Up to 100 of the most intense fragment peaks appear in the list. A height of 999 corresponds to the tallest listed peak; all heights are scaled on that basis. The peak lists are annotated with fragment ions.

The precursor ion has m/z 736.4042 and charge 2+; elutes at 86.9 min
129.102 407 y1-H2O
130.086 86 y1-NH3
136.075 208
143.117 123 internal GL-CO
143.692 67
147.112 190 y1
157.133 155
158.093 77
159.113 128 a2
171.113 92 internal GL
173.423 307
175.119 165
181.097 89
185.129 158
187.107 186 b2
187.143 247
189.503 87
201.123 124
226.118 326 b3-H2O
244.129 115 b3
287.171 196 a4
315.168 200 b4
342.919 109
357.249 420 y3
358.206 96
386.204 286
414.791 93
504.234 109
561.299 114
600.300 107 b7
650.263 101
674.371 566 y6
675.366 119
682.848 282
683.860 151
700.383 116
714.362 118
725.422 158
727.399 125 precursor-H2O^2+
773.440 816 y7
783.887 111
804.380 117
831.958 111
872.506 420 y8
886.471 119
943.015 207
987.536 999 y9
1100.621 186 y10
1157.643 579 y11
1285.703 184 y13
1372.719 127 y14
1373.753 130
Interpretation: VSGAGLDVVSTEPIK (0.99)
PTMs: none | Monoisotopic mass: 1470.7930 Da | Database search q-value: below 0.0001 | Organism: Enterocloster citroniae | Measured neutral mass: 1470.794 Da | Order not fixed by the main ion series: S10-E12, P13-I14

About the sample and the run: Sample details: material: cell lysate; treatment: vehicle (DMSO); time: 4 h. Enzymatic digestion was performed using trypsin. MS used: Orbitrap Fusion.